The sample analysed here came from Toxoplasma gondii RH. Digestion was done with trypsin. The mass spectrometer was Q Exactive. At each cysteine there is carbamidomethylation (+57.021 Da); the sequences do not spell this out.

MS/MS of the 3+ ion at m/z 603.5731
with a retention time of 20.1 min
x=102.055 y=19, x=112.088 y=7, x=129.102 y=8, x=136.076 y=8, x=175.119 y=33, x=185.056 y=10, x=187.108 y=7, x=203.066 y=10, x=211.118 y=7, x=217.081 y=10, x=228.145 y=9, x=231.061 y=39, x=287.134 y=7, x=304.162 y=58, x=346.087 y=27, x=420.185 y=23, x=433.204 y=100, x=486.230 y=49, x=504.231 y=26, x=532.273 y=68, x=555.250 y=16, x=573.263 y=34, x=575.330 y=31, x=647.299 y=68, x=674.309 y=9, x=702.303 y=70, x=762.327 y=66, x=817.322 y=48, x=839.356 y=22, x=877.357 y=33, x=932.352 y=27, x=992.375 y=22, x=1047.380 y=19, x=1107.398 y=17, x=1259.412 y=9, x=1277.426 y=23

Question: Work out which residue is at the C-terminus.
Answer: Arginine, written R.

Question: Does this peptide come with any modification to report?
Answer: Modifications to report: none.

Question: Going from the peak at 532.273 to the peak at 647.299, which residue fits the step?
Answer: Between the peaks lies a gap of 115.026, matching aspartate (D), for which the residue mass is 115.027.

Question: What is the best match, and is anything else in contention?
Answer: AREESEDDDDDVEER
Match confidence: 0.99

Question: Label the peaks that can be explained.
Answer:
102.055 → imm E
112.088 → imm R-NH3
175.119 → y1
203.066 → int DD-CO
211.118 → b2-NH3
217.081 → int ES
228.145 → b2
231.061 → int DD
287.134 → b5 2+
304.162 → y2
346.087 → int DDD
433.204 → y3
486.230 → b4
532.273 → y4
555.250 → b5-H2O
573.263 → b5
647.299 → y5
674.309 → a6
702.303 → b6
762.327 → y6
817.322 → b7
877.357 → y7
932.352 → b8
992.375 → y8
1047.380 → b9
1107.398 → y9
1259.412 → b11-H2O
1277.426 → b11

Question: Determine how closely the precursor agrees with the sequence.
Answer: With a calculated m/z of 603.5733, the error comes to -0.3 ppm.

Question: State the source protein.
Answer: Transmembrane protein (TGRH88_063310, A0A7J6JWE7), residues 224 to 238.

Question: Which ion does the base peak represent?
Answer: For m/z 433.204, the assignment is y3: the last 3 residues (EER), charge 1+.

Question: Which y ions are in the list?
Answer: y1, y2, y3, y4, y5, y6, y7, y8 and y9.